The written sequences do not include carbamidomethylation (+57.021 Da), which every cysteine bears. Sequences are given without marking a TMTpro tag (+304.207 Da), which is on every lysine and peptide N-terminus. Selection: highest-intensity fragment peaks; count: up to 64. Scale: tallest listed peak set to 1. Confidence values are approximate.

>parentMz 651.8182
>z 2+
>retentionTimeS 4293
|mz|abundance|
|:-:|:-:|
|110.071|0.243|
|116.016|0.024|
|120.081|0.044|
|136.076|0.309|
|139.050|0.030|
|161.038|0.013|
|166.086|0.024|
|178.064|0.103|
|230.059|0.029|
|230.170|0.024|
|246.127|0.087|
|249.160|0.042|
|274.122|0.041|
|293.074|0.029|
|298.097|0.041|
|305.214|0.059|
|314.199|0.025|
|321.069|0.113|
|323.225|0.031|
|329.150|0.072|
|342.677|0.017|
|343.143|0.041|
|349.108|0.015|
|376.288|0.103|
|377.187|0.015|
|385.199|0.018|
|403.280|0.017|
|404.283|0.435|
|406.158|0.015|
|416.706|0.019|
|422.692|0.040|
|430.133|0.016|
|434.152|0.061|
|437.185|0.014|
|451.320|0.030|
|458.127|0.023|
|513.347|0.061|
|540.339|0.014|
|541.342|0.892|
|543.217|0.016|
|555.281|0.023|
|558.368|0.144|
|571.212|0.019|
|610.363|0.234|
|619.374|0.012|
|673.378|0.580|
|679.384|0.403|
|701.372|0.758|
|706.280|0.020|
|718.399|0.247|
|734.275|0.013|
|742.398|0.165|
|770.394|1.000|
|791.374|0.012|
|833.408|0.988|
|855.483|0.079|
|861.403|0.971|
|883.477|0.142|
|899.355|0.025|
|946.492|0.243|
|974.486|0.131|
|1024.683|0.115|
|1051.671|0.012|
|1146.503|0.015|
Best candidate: VHCCLYF (0.95)
Mods: only the fixed ones
Elemental formula: C53[13C]7H88N12[15N]2O14S2
Error: -0.2 ppm
Intensity explained: 66%
Bonds covered: 6 of 6
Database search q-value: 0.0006
Observed mass: 1301.622 Da
Termini: one end was not made by the enzyme
Peak assignments: 166.086 [y1], 329.150 [y2], 899.355 [y6], 404.283 [b1], 541.342 [b2], 701.372 [b3], 861.403 [b4], 974.486 [b5], 376.288 [a1], 513.347 [a2], 673.378 [a3], 833.408 [a4], 946.492 [a5], 246.127 [int(CL-CO)], 274.122 [int(CL)], 293.074 [int(CC-CO)], 298.097 [int(HC)], 321.069 [int(CC)], 434.152 [int(CCL)], 437.185 [int(CLY)], 458.127 [int(HCC)], 571.212 [int(HCCL)], 110.071 [immonium H], 120.081 [immonium F], 136.076 [immonium Y], 305.214 [whole tag]

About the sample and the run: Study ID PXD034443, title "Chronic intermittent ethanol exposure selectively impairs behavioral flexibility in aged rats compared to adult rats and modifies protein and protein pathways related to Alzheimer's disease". The sample is from Rattus norvegicus. enzyme=trypsin. Instrument: Q Exactive HF.